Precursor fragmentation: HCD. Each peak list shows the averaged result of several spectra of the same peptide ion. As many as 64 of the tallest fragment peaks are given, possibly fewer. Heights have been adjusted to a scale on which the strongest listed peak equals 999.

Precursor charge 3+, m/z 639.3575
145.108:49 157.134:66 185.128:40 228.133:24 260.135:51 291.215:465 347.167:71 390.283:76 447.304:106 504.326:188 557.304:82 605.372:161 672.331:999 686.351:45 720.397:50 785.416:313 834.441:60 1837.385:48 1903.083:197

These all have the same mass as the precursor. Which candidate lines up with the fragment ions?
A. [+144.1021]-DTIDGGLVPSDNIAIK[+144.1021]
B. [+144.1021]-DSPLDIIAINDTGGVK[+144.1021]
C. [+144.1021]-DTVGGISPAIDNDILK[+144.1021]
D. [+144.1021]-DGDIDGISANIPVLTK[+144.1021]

Option B: [+144.1021]-DSPLDIIAINDTGGVK[+144.1021]. Matches among the b and y ions: 2 for A, 12 for B, 2 for C and 2 for D.

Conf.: 0.98
Peaks accounted for:
672.331,b5
291.215,y1
785.416,b6
504.326,y4
605.372,y5
447.304,y3
557.304,b4
390.283,y2
347.167,b2
157.134,int IA-CO
834.441,y7
260.135,b1
720.397,y6
145.108,whole tag
185.128,int IA
228.133,int IN